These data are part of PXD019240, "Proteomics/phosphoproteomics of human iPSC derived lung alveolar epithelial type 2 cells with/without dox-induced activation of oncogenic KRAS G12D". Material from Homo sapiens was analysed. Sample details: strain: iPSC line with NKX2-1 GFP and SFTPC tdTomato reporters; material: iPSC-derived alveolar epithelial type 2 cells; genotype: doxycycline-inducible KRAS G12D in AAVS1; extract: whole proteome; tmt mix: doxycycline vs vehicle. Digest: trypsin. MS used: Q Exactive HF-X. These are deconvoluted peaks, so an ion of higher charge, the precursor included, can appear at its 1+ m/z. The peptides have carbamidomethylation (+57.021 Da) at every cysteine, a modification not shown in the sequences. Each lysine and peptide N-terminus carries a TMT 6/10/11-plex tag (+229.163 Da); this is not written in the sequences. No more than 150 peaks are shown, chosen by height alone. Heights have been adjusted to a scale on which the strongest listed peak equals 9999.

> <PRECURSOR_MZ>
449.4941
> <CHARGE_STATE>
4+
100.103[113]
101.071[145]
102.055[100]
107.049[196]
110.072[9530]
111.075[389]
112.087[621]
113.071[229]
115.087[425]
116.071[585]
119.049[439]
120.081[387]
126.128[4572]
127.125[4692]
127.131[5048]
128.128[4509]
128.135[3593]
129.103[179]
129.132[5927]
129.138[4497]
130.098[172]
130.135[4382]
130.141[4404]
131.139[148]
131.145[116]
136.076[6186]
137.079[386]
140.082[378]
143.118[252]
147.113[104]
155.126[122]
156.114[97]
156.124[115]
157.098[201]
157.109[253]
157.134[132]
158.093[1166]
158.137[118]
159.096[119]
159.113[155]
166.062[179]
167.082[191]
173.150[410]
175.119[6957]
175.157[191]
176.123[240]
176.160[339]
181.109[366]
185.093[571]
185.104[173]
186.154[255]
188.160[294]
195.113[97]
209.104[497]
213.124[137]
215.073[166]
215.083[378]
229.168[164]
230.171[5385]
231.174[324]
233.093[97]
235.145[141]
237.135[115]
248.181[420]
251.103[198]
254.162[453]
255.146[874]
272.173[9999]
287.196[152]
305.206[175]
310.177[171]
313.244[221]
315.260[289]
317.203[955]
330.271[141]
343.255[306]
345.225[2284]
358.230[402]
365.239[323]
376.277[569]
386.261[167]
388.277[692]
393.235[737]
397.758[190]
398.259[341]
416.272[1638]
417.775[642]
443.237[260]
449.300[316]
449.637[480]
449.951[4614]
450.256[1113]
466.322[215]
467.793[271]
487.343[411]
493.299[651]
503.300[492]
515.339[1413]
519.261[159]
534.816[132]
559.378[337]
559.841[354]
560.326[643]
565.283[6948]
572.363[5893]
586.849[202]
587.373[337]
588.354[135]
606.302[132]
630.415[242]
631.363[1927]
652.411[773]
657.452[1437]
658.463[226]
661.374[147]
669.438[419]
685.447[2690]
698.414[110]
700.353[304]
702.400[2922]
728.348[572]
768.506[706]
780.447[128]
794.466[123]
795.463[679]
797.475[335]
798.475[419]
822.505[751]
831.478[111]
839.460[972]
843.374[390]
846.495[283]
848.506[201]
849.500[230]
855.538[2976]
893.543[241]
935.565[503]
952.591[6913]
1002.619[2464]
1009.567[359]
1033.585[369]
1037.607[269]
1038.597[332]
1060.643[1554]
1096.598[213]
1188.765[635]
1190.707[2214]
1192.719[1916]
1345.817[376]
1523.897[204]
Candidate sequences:
#1 YGDYDPSVHKR (0.99)
PTMs: only the fixed ones; Chemical formula: C75[13C]8H125N19[15N]2O23; Monoisotopic mass: 1793.9466 Da; Mass error: +0.4 ppm; Bonds covered: 8 of 10; Protein: Merlin (NF2, P35240); Protein's organism: Homo sapiens; Residues the ladder does not order: G2-D3, H9-K10
Peak assignments: 175.119 is y1+ +R; 669.438 is y3+ +HK; 768.506 is y4+ +V; 855.538 is y5+ +S; 952.591 is y6+ +P; 393.235 is b1+ +Y; 565.283 is b3+ +GD; 728.348 is b4+ +Y; 843.374 is b5+ +D; 157.109 is y1-H2O+; 158.093 is y1-NH3+; 652.411 is y3-NH3+; 935.565 is y6-NH3+; 467.793 is y6-H2O++; 365.239 is a1+; 700.353 is a4+; 110.072 is Imm-H; 112.087 is Imm-R-NH3; 136.076 is Imm-Y; 230.171 is intact tag; 126.128 is reporter ion; 127.125 is reporter ion; 127.131 is reporter ion; 128.128 is reporter ion; 128.135 is reporter ion; 129.132 is reporter ion; 129.138 is reporter ion; 130.135 is reporter ion; 130.141 is reporter ion; 131.139 is reporter ion; 131.145 is reporter ion; 111.075 is Imm-H 13C; 137.079 is Imm-Y 13C; 159.096 is y1-NH3+ 13C; 176.123 is y1+ 13C; 231.174 is intact tag 13C